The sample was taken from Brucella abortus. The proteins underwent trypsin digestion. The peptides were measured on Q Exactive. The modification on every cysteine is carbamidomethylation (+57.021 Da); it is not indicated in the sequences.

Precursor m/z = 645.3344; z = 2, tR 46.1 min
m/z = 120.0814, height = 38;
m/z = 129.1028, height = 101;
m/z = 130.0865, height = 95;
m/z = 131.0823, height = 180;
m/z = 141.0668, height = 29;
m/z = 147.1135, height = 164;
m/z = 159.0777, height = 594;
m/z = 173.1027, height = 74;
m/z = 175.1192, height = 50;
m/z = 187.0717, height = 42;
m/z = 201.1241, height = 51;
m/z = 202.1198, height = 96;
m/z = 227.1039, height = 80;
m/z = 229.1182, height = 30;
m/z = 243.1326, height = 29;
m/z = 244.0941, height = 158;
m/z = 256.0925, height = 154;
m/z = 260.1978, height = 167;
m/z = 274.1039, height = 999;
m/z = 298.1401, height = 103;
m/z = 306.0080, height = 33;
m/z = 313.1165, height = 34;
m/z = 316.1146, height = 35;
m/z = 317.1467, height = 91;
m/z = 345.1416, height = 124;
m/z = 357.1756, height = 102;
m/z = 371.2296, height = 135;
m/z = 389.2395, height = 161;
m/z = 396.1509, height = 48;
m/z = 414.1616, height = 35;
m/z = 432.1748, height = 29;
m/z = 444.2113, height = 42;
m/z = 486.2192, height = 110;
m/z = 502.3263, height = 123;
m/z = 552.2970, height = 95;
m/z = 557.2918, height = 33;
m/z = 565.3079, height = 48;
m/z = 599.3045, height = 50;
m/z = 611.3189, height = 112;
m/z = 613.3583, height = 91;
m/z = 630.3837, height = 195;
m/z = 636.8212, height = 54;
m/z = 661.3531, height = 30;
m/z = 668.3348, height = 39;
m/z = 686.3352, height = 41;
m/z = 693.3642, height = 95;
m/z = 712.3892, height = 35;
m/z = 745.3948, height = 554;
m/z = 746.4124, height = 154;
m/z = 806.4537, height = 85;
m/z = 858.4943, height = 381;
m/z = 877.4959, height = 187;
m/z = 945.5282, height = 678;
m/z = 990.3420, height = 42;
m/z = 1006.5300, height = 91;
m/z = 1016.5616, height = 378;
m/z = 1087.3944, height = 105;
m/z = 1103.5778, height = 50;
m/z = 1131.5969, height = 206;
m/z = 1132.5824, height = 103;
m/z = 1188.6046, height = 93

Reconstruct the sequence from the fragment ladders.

From precursor m/z 645.3344 and charge 2+, the neutral mass comes to 1288.654 Da.

Beginning at water plus a proton (19.018), read the y ions from the C-terminus:
y1 147.1135: +128.0957 = K
y2 260.1978: +113.0843 = L/I
y3 389.2395: +129.0417 = E
y4 502.3263: +113.0868 = L/I
y5 630.3837: +128.0574 = Q
y7 858.4943: +228.1106 = maybe D + L/I, or E + V, or M + P; order not shown
y8 945.5282: +87.0339 = S
y9 1016.5616: +71.0334 = A
y10 1131.5969: +115.0353 = D
y11 1188.6046: +57.0077 = G
Difference between MH+ and the last y ion: 101.06 = T

The b ions, taken from the N-terminus, build up from a proton (1.007):
b2 159.0777: +158.0704 = maybe A + S, or G + T; order not shown
b3 274.1039: +115.0262 = D
b4 345.1416: +71.0377 = A
b5 432.1748: +87.0332 = S

That gives TGDAS<gap 228.1106>QLELK; these steps do not settle the rest. L = Leu or Ile.

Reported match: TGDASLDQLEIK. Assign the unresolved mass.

228.1106: LD, 228.111 by calculation
Peptide mass: 1288.651 Da (calculated).

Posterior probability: 0.99
Peaks accounted for: 147.11 -> y1; 260.20 -> y2; 389.24 -> y3; 502.33 -> y4; 630.38 -> y5; 858.49 -> y7; 945.53 -> y8; 1016.56 -> y9; 1131.60 -> y10; 1188.60 -> y11; 159.08 -> b2; 274.10 -> b3; 345.14 -> b4; 432.17 -> b5; 129.10 -> y1-H2O; 130.09 -> y1-NH3; 371.23 -> y3-H2O; 613.36 -> y5-NH3; 557.29 -> y10-H2O++; 141.07 -> b2-H2O; 256.09 -> b3-H2O; 414.16 -> b5-H2O; 131.08 -> a2; 317.15 -> a4; 636.82 -> parent-NH3++; 187.07 -> DA internal; 201.12 -> SL internal; 229.12 -> LD internal; 243.13 -> LE internal; 244.09 -> DQ internal; 357.18 -> LDQ internal; 444.21 -> SLDQ internal; 486.22 -> DQLE internal
Further peaks fit a co-eluting peptide: VSPEALQYINR (2+, m/z 645.35): 175.12 -> y1; 565.31 -> y4; 806.45 -> y6; 877.50 -> y7; 1006.53 -> y8